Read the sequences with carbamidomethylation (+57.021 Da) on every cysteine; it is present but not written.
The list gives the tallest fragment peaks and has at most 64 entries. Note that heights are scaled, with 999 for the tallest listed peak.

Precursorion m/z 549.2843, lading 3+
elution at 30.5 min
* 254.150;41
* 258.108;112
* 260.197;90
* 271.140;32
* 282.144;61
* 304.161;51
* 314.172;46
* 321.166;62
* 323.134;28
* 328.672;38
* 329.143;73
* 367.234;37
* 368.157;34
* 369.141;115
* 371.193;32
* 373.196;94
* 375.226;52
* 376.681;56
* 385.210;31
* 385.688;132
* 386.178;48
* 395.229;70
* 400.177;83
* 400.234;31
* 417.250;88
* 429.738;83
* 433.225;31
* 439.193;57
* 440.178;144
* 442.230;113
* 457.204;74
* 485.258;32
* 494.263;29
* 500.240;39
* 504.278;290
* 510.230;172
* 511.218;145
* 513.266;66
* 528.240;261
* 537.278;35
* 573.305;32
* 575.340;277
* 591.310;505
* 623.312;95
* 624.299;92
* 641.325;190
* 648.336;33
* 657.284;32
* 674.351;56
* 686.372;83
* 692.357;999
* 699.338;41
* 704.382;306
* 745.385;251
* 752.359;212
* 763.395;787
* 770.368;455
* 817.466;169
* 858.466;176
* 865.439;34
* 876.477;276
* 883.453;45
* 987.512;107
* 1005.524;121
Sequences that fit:
1. QAADAALELATSSLER (confidence 0.99)
Formula: C68H116N20O27
Precursor error: -0.5 ppm
Share of listed intensity explained: 75%
From protein: Efflux transporter, RND family, MFP subunit (MXAN_2968, Q1D846)
Position in protein: 120-135
Precursor neutral mass: 1644.831 Da
Peak assignments: 258.108 [int(AAD)]; 271.140 [b3]; 304.161 [y2]; 314.172 [int(ALE)]; 329.143 [int(AADA)]; 368.157 [b4-H2O]; 369.141 [b4-NH3]; 371.193 [int(DAAL)]; 373.196 [y7-H2O^2+]; 385.210 [int(AALE)]; 417.250 [y3]; 429.738 [y8-H2O^2+]; 439.193 [b5-H2O]; 440.178 [b5-NH3]; 457.204 [b5]; 494.263 [y9-H2O^2+]; 504.278 [y4]; 510.230 [b6-H2O]; 511.218 [b6-NH3]; 528.240 [b6]; 573.305 [y5-H2O]; 591.310 [y5]; 623.312 [b7-H2O]; 624.299 [b7-NH3]; 641.325 [b7]; 674.351 [y6-H2O]; 692.357 [y6]; 745.385 [y7-H2O]; 752.359 [b8-H2O]; 763.395 [y7]; 770.368 [b8]; 858.466 [y8-H2O]; 865.439 [b9-H2O]; 876.477 [y8]; 883.453 [b9]; 987.512 [y9-H2O]; 1005.524 [y9]

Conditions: Species sampled: Myxococcus xanthus DK 1622. Conditions of this sample: strain: DK1622 background; material: cells. The peptides come from proteins digested with trypsin. Fragmentation by HCD; spectra measured on Orbitrap Exploris 480.